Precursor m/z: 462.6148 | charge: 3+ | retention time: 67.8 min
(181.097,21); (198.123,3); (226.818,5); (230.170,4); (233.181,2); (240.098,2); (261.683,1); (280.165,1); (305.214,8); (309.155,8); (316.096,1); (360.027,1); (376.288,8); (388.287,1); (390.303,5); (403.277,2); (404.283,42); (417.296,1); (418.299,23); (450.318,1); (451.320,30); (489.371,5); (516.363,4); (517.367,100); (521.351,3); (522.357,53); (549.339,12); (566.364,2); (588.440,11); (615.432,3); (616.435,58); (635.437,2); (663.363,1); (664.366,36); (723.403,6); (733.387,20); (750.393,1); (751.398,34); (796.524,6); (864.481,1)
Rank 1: [+304.2071]-LMDSIAK[+304.2071]
Confidence in the match: 99%
Formula: C49[13C]14H110N10[15N]4O17S; Theoretical neutral mass: 1384.8245 Da; Error: -1.4 ppm; Intensity explained: 44%; Backbone bonds with an ion: 6 of 6; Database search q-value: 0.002
Interpreted peaks: 451.320 y1, 522.357 y2, 261.683 y2++, 635.437 y3, 418.299 b1, 549.339 b2, 664.366 b3, 751.398 b4, 864.481 b5, 733.387 b4-H2O, 390.303 a1, 723.403 a4, 305.214 tag ion

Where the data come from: Cleaved with trypsin. Instrument of acquisition: Orbitrap Fusion Lumos.